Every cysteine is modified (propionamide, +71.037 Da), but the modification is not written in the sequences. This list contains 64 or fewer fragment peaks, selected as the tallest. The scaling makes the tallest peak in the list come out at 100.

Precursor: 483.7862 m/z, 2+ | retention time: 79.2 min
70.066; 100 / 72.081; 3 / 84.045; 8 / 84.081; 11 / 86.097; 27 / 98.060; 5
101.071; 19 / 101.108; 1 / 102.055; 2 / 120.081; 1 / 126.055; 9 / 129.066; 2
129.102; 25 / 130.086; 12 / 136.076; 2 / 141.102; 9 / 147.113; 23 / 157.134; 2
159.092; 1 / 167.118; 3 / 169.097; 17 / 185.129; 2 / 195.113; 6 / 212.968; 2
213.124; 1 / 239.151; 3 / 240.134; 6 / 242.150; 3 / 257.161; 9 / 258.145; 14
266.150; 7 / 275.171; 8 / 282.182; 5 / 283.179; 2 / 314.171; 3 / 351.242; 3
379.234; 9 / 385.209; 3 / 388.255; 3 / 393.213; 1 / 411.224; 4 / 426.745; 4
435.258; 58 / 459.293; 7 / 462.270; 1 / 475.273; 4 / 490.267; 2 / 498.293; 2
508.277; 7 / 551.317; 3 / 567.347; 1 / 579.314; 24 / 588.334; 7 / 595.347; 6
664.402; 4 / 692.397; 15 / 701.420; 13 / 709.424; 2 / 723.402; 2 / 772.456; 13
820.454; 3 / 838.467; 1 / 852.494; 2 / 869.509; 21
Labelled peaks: 147.11 -> y1 | 275.17 -> y2 | 388.26 -> y3 | 459.29 -> y4 | 588.33 -> y5 | 701.42 -> y6 | 772.46 -> y7 | 869.51 -> y8 | 435.26 -> y8(2+) | 195.11 -> b2 | 266.15 -> b3 | 379.23 -> b4 | 508.28 -> b5 | 579.31 -> b6 | 692.40 -> b7 | 820.45 -> b8 | 129.10 -> y1-18 | 130.09 -> y1-17 | 257.16 -> y2-18 | 258.15 -> y2-17 | 426.75 -> y8-17(2+) | 490.27 -> b5-18 | 167.12 -> a2 | 351.24 -> a4 | 551.32 -> a6 | 664.40 -> a7 | 475.27 -> prec-17(2+) | 141.10 -> int. PA-28 | 157.13 -> int. AI-28 | 169.10 -> int. PA | 185.13 -> int. AI | 242.15 -> int. IQ | 282.18 -> int. PAI | 314.17 -> int. AIE | 385.21 -> int. AIEA | 411.22 -> int. PAIE | 595.35 -> int. PAIEAI | 70.07 -> imm P | 84.05 -> imm E-18 | 84.08 -> imm K-17 | 86.10 -> imm L/I | 101.07 -> imm Q | 101.11 -> imm K | 102.06 -> imm E
Suggested sequence: PPAIEAIQK (prob. 0.99)
Modifications: none | Formula: C44H75N11O13 | Calculated monoisotopic mass: 965.5546 Da | Precursor error: +3.4 ppm | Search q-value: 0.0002 | Observed mass: 965.558 Da | Residues whose order the peaks leave open: none

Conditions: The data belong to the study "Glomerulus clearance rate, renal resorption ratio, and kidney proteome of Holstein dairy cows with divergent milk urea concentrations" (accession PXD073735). The biological source of the sample is Bos taurus. Experimental condition: strain: German Holstein; material: kidney cortex and medulla; medium: total mixed ration, 15% crude protein. Peptides were generated by digestion with trypsin. The data come from Q Exactive HF.